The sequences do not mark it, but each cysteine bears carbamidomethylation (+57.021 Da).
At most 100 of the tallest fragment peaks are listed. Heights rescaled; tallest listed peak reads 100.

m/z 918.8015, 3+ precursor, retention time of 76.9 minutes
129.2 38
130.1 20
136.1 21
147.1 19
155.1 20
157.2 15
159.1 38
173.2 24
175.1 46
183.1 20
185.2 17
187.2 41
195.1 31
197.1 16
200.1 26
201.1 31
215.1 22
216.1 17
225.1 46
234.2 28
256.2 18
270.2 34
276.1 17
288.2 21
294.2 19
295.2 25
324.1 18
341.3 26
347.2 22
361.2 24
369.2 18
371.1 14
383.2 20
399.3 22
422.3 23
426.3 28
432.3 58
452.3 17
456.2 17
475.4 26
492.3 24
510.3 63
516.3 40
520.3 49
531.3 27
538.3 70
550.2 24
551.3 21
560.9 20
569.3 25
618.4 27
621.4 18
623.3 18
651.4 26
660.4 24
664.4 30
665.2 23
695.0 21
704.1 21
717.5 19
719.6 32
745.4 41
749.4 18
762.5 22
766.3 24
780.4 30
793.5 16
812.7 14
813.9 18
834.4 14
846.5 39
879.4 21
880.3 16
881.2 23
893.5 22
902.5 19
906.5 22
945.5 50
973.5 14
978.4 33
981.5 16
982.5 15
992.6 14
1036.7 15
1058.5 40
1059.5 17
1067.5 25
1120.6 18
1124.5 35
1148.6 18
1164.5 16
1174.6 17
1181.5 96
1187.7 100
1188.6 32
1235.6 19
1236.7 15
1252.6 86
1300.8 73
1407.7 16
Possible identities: {"TDAGFHHIVWALPGGTLFGIHQHDK": "confident"}
Formula: C128H184N36O33; Calculated mass: 2753.3827 Da; Matched intensity: 20%; Backbone bonds with an ion: 15 of 24; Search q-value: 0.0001; Stretches of unproven order: T1-A3, G4-F5, P13-G14, T16-L17, G19-I20, H21-Q22, H23-D24
Explained peaks: 1252.6: y11, 159.1: W immonium, 129.2: y1-H2O, 978.4: b9, 780.4: b15++, 664.4: y5, 531.3: y15+++, 618.4: b11++, 766.3: b7, 492.3: b5, 399.3: y3, 288.2: b3, 879.4: b8, 704.1: y13++, 147.1: y1, 1235.6: b11, 1164.5: b10, 981.5: y8, 1236.7: b11 13C, 834.4: y7

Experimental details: The sample derives from Mycolicibacterium smegmatis. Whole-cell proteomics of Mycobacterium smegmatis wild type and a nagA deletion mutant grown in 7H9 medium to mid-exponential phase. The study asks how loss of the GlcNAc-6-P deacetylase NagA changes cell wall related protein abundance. Sample details: material: whole cells; medium: Middlebrook 7H9; time: mid-exponential phase (OD600 0.8); genotype: nagA deletion mutant. Proteins were digested with trypsin. Spectrometer: Orbitrap Fusion. MS2 resolution: low (0.5 m/z tolerance).